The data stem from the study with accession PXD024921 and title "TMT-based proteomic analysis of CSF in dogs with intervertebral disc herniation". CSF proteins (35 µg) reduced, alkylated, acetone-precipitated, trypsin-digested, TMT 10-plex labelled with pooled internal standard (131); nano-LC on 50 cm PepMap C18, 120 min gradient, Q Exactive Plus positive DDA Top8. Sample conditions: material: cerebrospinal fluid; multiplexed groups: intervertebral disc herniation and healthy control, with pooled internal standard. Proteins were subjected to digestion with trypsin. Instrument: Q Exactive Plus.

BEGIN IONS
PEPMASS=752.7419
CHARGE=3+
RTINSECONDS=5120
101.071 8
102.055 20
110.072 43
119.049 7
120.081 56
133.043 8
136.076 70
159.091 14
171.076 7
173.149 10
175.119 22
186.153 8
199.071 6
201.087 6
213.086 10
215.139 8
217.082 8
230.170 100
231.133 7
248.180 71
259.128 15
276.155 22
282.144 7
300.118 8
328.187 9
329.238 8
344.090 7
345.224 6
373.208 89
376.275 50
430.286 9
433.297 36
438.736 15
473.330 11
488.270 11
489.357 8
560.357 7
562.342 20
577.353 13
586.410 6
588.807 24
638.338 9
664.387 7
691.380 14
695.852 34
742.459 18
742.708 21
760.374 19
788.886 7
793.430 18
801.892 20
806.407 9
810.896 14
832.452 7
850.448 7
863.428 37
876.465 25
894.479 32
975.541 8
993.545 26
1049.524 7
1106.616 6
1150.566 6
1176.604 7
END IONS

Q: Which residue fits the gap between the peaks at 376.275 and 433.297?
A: The residue matching the gap of 57.022 is glycine (G), residue mass 57.021.

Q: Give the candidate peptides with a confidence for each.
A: (tmt)-TVFSETVITSVGDEEGK(tmt) (98%)

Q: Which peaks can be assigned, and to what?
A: [(376.275, "y1+"), (433.297, "y2+"), (562.342, "y3+"), (691.380, "y4+"), (806.407, "y5+"), (863.428, "y6+"), (1049.524, "y8+"), (1150.566, "y9+"), (430.286, "b2+"), (577.353, "b3+"), (664.387, "b4+"), (793.430, "b5+"), (894.479, "b6+"), (993.545, "b7+"), (1106.616, "b8+"), (876.465, "b6-H2O+"), (975.541, "b7-H2O+"), (102.055, "immonium E"), (120.081, "immonium F"), (230.170, "cleaved tag")]